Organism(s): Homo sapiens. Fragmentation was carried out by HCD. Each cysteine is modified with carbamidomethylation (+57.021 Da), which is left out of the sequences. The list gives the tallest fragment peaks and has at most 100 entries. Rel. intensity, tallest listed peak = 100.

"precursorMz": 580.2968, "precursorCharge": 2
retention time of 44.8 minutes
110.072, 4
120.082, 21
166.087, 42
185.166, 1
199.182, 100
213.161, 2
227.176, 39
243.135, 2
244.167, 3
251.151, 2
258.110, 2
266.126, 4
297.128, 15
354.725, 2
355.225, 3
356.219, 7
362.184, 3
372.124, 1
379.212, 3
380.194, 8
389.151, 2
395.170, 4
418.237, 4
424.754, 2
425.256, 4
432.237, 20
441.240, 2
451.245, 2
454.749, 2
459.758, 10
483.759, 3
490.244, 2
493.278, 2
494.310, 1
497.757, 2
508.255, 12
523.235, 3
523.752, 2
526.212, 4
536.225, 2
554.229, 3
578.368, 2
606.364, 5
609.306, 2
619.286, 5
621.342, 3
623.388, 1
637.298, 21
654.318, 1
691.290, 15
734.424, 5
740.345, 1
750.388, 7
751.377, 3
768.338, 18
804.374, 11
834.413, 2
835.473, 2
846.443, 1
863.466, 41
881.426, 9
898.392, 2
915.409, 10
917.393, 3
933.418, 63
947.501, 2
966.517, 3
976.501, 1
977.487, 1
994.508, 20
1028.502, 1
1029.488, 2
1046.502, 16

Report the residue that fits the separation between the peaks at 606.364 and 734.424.
Subtraction gives 128.060, which matches the residue mass of glutamine (Q) (128.059).

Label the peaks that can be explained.
166.087 y1 | 297.128 y2 | 554.229 y4 | 691.290 y5 | 804.374 y6 | 933.418 y7 | 1046.502 y8 | 523.752 y8++ | 227.176 b2 | 356.219 b3 | 606.364 b5 | 734.424 b6 | 863.466 b7 | 432.237 b7++ | 994.508 b8 | 497.757 b8++ | 536.225 y4-H2O | 915.409 y7-H2O | 846.443 b7-NH3 | 976.501 b8-H2O | 977.487 b8-NH3 | 199.182 a2 | 578.368 a5 | 835.473 a7 | 966.517 a8 | 243.135 internal-IE | 251.151 internal-IH | 258.110 internal-QE | 266.126 internal-HQ | 362.184 internal-EIH-H2O | 379.212 internal-IHQ | 380.194 internal-EIH | 389.151 internal-QEM | 395.170 internal-HQE | 493.278 internal-IEIH | 508.255 internal-EIHQ | 526.212 internal-HQEM | 110.072 immonium H | 120.082 immonium F

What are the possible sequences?
IIEIHQEMF (99%)

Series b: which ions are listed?
b2, b3, b5, b6, b7 and b8.

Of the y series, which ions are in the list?
y1, y2, y4, y5, y6, y7 and y8.

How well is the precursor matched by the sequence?
With a calculated m/z of 580.2944, the error comes to +4.1 ppm.